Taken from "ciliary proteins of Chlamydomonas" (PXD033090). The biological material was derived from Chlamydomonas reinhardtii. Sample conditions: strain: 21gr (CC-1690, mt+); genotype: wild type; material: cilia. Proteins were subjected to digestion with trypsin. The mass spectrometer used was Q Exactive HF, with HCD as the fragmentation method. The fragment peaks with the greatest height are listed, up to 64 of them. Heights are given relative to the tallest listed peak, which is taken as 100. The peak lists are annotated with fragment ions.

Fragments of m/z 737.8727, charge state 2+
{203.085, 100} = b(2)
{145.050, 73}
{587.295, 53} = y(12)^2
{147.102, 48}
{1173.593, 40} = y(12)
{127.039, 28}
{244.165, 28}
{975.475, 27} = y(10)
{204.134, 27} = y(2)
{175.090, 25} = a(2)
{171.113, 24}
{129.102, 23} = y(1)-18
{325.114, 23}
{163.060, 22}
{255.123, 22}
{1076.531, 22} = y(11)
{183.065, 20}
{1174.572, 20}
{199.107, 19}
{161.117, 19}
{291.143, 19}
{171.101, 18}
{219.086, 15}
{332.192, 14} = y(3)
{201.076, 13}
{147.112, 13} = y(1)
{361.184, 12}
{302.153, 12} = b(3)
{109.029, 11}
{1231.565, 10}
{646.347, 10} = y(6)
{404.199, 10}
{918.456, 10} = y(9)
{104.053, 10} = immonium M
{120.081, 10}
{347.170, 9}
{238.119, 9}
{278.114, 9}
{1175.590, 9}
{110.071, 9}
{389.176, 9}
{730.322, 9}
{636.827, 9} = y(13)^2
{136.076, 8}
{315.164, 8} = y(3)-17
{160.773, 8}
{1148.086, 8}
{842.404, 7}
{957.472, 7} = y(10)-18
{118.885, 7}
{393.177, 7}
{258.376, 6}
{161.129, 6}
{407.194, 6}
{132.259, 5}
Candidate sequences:
#1 MAVPTGGSQSNIQGK | 0.99
PTMs: none | Molecular formula: C60H103N19O22S | Theoretical neutral mass: 1473.7246 Da | Precursor mass error: +4.2 ppm | Intensity explained: 41% | Bonds covered: 9 of 14 | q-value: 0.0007 | Source protein: Uncharacterized protein (CHLRE_02g077850v5, A0A2K3E0A7) | Residues: 716-730 | Taxon: Chlamydomonas reinhardtii | Precursor neutral mass: 1473.731 Da | Termini: one end was not made by the enzyme